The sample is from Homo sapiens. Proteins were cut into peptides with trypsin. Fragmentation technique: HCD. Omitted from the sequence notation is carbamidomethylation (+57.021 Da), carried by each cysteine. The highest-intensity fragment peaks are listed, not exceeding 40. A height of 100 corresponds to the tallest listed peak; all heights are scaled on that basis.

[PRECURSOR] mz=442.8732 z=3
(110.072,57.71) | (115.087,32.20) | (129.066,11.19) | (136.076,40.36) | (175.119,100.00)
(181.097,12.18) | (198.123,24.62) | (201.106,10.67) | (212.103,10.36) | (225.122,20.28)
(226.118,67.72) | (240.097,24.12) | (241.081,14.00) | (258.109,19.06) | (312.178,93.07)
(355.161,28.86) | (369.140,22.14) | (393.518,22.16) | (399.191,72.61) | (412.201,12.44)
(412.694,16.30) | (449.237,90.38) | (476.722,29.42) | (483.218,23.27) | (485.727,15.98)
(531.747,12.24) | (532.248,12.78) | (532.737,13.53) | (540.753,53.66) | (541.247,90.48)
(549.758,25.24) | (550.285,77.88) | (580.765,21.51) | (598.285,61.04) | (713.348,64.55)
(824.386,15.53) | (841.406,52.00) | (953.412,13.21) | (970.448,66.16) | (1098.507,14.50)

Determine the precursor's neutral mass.
1325.598 Da, where the mass equals 3 times (m/z − 1.00728).

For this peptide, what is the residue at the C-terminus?
R, arginine.

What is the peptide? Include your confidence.
MPQEQYTHHR
How sure: almost certain, 99%

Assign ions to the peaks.
175.12  y1
312.18  y2
541.25  y8-NH3++
449.24  y3
550.29  y4
399.19  y9+++
226.12  int PQ
970.45  y7
713.35  y5
598.29  y9++
110.07  imm. H
540.75  y8-H2O++
841.41  y6
136.08  imm. Y
476.72  y7-H2O++
355.16  int PQE
549.76  y8++
198.12  int PQ-CO
240.10  int QE-H2O
483.22  int PQEQ
225.12  y3++
258.11  int QE
412.69  y6-NH3++
485.73  y7++
824.39  y6-NH3
1098.51  y8
412.20  y6-H2O++
201.11  a2